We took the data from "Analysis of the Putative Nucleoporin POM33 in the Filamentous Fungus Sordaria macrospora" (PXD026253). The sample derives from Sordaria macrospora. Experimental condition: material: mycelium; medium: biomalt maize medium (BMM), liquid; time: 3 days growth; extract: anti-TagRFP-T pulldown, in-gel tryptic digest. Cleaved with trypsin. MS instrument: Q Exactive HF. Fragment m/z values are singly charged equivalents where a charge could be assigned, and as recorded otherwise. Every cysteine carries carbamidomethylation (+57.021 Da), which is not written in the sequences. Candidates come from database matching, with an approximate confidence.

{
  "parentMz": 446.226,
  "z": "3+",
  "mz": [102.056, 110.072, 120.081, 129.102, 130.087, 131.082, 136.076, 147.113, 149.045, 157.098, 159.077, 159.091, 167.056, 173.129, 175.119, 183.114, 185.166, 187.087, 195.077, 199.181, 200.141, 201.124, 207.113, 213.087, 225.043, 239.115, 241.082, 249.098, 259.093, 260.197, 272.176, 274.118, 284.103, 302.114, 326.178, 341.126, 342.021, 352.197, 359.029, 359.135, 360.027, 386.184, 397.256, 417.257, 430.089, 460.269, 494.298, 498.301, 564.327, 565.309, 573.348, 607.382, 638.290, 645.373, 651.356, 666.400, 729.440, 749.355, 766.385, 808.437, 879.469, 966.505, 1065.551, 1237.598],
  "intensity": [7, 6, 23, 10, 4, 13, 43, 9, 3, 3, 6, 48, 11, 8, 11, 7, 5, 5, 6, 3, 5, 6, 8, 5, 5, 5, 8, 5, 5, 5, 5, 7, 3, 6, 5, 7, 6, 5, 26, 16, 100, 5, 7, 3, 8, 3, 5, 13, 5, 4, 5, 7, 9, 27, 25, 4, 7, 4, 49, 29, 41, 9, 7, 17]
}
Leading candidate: VGDWLDSFNRK
Reliability: very strong, 99%
Not ruled out: none
PTMs: none | Chemical formula: C60H89N17O18 | Calculated mass: 1335.6571 Da | Matched intensity: 35% | Cleavages seen: 9 of 10 | Species: Sordaria macrospora | Order not fixed by the main ion series: N9-R10
Assignments: 766.385 is y6, 159.091 is imm(W), 879.469 is y7, 651.356 is y5, 120.081 is imm(F), 1237.598 is y10, 359.135 is GDW internal, 129.102 is a2, 147.113 is y1, 1065.551 is y8, 564.327 is y4, 326.178 is y5++, 130.087 is y1-NH3, 749.355 is y6-NH3, 417.257 is y3, 157.098 is b2